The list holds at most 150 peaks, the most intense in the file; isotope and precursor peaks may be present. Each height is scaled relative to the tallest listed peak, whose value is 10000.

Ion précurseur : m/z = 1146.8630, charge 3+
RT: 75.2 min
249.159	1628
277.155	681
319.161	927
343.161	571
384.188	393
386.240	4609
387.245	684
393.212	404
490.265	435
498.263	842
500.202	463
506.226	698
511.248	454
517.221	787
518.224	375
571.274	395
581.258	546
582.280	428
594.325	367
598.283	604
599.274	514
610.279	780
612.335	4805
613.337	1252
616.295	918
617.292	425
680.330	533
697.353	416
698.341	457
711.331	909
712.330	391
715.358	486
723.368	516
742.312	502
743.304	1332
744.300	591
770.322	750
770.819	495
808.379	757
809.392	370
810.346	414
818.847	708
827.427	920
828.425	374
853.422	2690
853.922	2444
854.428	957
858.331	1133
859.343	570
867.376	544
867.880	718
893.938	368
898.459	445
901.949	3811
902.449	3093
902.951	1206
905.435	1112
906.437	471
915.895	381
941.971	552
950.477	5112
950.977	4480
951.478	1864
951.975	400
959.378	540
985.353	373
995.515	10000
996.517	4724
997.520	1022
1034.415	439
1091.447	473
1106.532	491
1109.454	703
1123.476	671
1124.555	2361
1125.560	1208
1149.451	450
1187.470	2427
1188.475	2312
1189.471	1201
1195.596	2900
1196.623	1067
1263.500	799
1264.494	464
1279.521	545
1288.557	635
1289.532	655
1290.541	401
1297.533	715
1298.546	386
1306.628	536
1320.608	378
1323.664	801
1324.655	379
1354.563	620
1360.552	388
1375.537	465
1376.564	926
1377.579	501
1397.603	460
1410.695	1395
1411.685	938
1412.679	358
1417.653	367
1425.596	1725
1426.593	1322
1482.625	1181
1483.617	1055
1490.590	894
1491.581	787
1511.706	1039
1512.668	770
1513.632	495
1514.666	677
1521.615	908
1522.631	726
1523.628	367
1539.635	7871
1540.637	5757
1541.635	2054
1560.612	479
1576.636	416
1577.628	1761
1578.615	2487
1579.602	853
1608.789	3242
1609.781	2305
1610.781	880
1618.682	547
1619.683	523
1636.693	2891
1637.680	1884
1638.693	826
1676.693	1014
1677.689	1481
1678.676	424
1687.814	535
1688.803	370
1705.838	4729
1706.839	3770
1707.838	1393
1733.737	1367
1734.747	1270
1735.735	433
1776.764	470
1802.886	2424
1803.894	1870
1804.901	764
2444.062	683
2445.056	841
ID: YLNDYESSHSTGAGGPPPPTSQAEPASQPEPAAK (99%)
Elemental formula: C148H220N40O55
Calculated monoisotopic mass: 3437.5648 Da
Precursor mass error: +0.7 ppm
Intensity explained: 72%
Bonds covered: 20 of 33
Neutral mass: 3437.567 Da
Ions assigned:
y4	386.240
y6	612.335
y8	827.427
y9	898.459
y10	995.515
y10++	498.263
y11	1124.555
y12	1195.596
y13	1323.664
y14	1410.695
y16	1608.789
y17	1705.838
y17++	853.422
y18	1802.886
y18++	901.949
y19++	950.477
b2	277.155
b4	506.226
b9	1109.454
b11	1297.533
b12	1354.563
b13	1425.596
b14	1482.625
b15	1539.635
b15++	770.322
b16	1636.693
b16++	818.847
b17	1733.737
b17++	867.376
b18++	915.895
b24	2444.062
y6-H2O	594.325
y7-NH3	723.368
y13-NH3	1306.628
y17-H2O	1687.814
y19-NH3++	941.971
b9-H2O	1091.447
b11-H2O	1279.521
b15-H2O	1521.615
b16-H2O	1618.682
a2	249.159
a13	1397.603
int(LND)	343.161
int(PASQ)	384.188
int(PPPT)	393.212
int(PPPPT)	490.265
int(PPTSQ)	511.248
int(PASQPE)	610.279
y4 13C	387.245
y6 13C	613.337
b15++ 13C	770.819
y8 13C	828.425
y17++ 13C	853.922
y17++ 13C2	854.428
b17++ 13C	867.880
y18++ 13C	902.449
y18++ 13C2	902.951
y19++ 13C	950.977
y19++ 13C2	951.478
y19++ 13C3	951.975
y10 13C	996.517
y10 13C2	997.520
y11 13C	1125.560
b11 13C	1298.546
b13 13C	1426.593
b14 13C	1483.617
b15-H2O 13C	1522.631
b15-H2O 13C2	1523.628
b15 13C	1540.637
b15 13C2	1541.635
y16 13C	1609.781
y16 13C2	1610.781
b16-H2O 13C	1619.683
y17 13C	1706.839
y17 13C2	1707.838
b17 13C	1734.747
y18 13C	1803.894
y18 13C2	1804.901
b24 13C	2445.056

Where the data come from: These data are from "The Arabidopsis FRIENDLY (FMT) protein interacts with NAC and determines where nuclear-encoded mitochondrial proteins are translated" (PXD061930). The sample is from Arabidopsis thaliana. Sample details: material: seedlings; time: 8 days growth, 6 h biotin labelling; medium: liquid medium; extract: streptavidin-purified biotinylated proteins, on-bead trypsin digest. Proteins were cut into peptides with trypsin. The spectra were recorded on Q Exactive Plus.